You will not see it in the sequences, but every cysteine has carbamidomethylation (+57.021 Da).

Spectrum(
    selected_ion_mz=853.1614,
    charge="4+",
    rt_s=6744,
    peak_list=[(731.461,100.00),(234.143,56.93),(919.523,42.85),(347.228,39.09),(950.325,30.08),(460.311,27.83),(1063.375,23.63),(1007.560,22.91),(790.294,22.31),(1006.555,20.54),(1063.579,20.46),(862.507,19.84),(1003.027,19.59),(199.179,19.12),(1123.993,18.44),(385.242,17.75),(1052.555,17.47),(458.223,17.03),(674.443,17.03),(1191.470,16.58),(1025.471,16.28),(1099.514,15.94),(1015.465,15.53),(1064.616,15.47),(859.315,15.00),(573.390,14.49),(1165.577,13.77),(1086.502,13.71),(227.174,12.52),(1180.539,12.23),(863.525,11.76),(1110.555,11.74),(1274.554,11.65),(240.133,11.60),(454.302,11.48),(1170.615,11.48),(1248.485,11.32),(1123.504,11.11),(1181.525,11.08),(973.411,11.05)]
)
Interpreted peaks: y2 234.143, y3 347.228, y4 460.311, y5 573.390, y6 674.443, y7 731.461, y8 862.507, y9 919.523, b4 458.223, b25^2+ 1274.554, b2-H2O 240.133, internal LL-CO 199.179, internal LL 227.174, internal GTLL 385.242
Ranked matches:
1. KEAESCDCLQGFQISHSLGGGTGAGMGTLLISK (0.90)
Elemental formula: C142H233N41O50S3
Monoisotopic mass: 3408.6112 Da
Error: +1.5 ppm
Share of listed intensity explained: 49%
Bonds covered: 9 of 32
Stretches of unproven order: K1-E4, S5-A24, S32-K33

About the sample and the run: Proteins were digested with trypsin. The instrument was Q Exactive.